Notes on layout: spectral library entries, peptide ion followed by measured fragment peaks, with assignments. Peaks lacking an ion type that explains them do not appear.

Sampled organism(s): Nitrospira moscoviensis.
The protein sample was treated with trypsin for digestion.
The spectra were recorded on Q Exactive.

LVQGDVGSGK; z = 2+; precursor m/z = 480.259
picco 72.0812 int. 10000 [V immonium]; picco 84.0812 int. 2871 [K-NH3 immonium]; picco 86.0966 int. 8047 [L/I immonium]
picco 101.0712 int. 1680 [Q immonium]; picco 129.1019 int. 9902 [y1-H2O]; picco 130.0858 int. 1242 [y1-NH3]
picco 147.1124 int. 2042 [y1]; picco 185.1640 int. 4272 [a2]; picco 213.1585 int. 686 [b2]
picco 228.1333 int. 2479 [internal VQ]; picco 291.1626 int. 790 [y3]; picco 348.1859 int. 1151 [y4]
picco 365.1774 int. 856 [y8-H2O^2+]; picco 447.2538 int. 1278 [y5]; picco 619.3023 int. 1244 [y7]
picco 730.3303 int. 1602 [y8-NH3]
Chance of being right: 99%

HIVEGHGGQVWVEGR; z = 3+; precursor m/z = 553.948
picco 158.0911 int. 2224 [y1-NH3]; picco 175.1180 int. 5625 [y1]; picco 223.1542 int. 10000 [a2]
picco 232.1403 int. 4133 [y2]; picco 251.1487 int. 2712 [b2]; picco 361.1814 int. 2783 [y3]
picco 394.1925 int. 2445 [b8^2+]; picco 458.2225 int. 3420 [b9^2+]; picco 507.7542 int. 1951 [b10^2+]
picco 536.2787 int. 2228 [b5]; picco 646.3303 int. 4409 [y5]; picco 987.4933 int. 3523 [y9]
Chance of being right: 99%